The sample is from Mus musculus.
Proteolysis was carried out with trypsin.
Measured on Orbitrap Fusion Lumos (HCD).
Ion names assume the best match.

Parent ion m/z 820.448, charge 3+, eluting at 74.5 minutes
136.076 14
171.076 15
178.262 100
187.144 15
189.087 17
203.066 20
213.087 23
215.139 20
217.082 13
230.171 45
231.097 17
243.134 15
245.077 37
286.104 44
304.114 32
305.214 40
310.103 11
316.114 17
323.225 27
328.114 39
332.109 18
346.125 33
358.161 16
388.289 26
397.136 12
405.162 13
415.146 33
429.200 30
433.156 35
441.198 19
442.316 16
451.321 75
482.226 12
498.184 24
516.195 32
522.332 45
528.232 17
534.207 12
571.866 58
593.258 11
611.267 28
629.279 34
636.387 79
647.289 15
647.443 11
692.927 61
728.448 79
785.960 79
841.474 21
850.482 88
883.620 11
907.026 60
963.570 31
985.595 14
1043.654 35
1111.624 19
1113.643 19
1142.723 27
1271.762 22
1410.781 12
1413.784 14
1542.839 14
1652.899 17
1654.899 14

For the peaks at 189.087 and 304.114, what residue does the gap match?
The match is aspartate (D): gap 115.027, residue mass 115.027.

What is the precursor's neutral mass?
Take the m/z, subtract 1.00728, multiply what remains by 3, and you get 2458.322 Da.

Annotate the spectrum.
y1 +K(+304.21) = 451.321 | y2 +K(+304.21) = 883.620 | y2++ = 442.316 | y3 +C(+57.02) = 1043.654 | y3++ = 522.332 | y4 +V = 1142.723 | y4++ = 571.866 | y5 +E = 1271.762 | y5++ = 636.387 | y6++ +I = 692.927 | y7++ +A = 728.448 | y8++ +D = 785.960 | y9++ +E = 850.482 | y10++ +L = 907.026 | y11++ +L = 963.570 | b2 +TS = 189.087 | b3 +D = 304.114 | b4 +E = 433.156 | b5 +T = 534.207 | b6 +L = 647.289 | y9-H2O++ = 841.474 | b2-H2O = 171.076 | b3-H2O = 286.104 | b4-H2O = 415.146 | b5-H2O = 516.195 | b6-H2O = 629.279 | a4 = 405.162 | internal-TL-CO = 187.144 | internal-SD = 203.066 | internal-ET-H2O = 213.087 | internal-TL = 215.139 | internal-DE-CO = 217.082 | internal-ET = 231.097 | internal-LE = 243.134 | internal-DE = 245.077 | internal-EDA = 316.114 | internal-DET-H2O = 328.114 | internal-SDE = 332.109 | internal-DET = 346.125 | internal-LED = 358.161 | internal-LEDA = 429.200 | tag ion = 305.214

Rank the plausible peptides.
TSDETLLEDAIEVC(+57.02)K(+304.21)K(+304.21) (0.99)

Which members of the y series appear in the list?
y1, y2, y3, y4, y5, y6, y7, y8, y9, y10 and y11.